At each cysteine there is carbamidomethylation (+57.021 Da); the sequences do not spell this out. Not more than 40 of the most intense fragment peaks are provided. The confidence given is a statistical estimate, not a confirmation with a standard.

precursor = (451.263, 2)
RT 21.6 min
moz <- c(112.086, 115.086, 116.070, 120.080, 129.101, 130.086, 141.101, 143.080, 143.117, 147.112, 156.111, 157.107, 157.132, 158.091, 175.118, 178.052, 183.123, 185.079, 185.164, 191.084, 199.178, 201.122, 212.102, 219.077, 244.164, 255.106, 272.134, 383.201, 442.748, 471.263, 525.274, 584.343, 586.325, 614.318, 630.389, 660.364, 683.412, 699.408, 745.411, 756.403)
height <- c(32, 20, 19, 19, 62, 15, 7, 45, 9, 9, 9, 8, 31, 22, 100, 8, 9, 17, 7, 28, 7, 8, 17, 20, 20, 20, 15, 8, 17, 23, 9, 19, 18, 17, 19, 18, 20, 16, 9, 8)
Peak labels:
y1 175.118
y6 630.389
y7 745.411
b2 272.134
b6 614.318
y1-H2O 157.107
y1-NH3 158.091
b2-NH3 255.106
b5-H2O 525.274
a6 586.325
precursor-NH3++ 442.748
imm R-NH3 112.086
Rank 1: RDLASALR, 98%
Calculated monoisotopic mass: 900.5141 Da
Bonds covered: 4 of 7
Source protein: Probable helicase HelY (SCO1631, Q9RJ70)
Location: 674-681
Precursor neutral mass: 900.511 Da
Order taken from the database: L3-A6

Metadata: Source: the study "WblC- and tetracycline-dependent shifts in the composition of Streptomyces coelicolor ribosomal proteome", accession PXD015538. The origin of the sample is Streptomyces coelicolor A3(2). The sample: strain: A3(2); material: 70S ribosome fraction; genotype: wild type; treatment: untreated. Protease for the digest: trypsin. The instrument was Q Exactive, and the fragmentation method was HCD.